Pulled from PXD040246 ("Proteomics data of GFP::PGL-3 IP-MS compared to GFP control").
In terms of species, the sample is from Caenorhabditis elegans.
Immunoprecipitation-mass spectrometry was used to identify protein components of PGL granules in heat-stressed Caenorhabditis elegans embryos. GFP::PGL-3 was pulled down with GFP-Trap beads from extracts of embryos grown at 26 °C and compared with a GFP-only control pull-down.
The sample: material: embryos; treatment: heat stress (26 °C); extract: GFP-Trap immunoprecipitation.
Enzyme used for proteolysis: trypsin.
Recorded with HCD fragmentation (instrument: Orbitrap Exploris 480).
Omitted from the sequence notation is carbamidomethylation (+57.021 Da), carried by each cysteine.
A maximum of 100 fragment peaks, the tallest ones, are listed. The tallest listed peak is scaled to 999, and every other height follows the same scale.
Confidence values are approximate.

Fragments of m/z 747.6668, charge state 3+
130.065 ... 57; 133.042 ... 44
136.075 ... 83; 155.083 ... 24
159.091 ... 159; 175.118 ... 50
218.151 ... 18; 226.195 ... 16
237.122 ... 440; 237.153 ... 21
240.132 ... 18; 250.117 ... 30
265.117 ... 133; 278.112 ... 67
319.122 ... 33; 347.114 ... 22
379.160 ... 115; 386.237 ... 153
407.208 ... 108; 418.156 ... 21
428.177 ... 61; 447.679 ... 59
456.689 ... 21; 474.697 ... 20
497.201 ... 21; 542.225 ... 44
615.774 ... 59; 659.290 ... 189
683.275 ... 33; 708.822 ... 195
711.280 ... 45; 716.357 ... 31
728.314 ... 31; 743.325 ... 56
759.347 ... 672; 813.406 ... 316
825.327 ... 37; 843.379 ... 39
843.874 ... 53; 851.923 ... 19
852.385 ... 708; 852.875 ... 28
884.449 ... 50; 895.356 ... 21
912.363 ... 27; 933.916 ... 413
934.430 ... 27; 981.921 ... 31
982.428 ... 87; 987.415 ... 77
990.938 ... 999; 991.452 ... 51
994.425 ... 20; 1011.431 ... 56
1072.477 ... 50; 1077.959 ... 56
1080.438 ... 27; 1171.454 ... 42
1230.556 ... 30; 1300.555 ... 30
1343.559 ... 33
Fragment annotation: 218.15 -> y2, 386.24 -> y4, 716.36 -> y8, 813.41 -> y9, 407.21 -> y9²⁺, 884.45 -> y10, 1230.56 -> y12, 615.77 -> y12²⁺, 708.82 -> y14²⁺, 711.28 -> b6, 825.33 -> b7, 912.36 -> b8, 456.69 -> b8²⁺, 1011.43 -> b9, 1171.45 -> b10, 447.68 -> b8-H2O²⁺, 133.04 -> a1, 240.13 -> internal-PAA, 418.16 -> internal-CWA, 428.18 -> internal-PGSAD, 159.09 -> immonium W
Rank 1: CHEQGVNSVCWAPGSADPAAK (confident, 99%)
Molecular formula: C93H141N29O32S2
Matched intensity: 24%
Protein: Protein SEC13 homolog (npp-20, Q9N4A7)
Species: Caenorhabditis elegans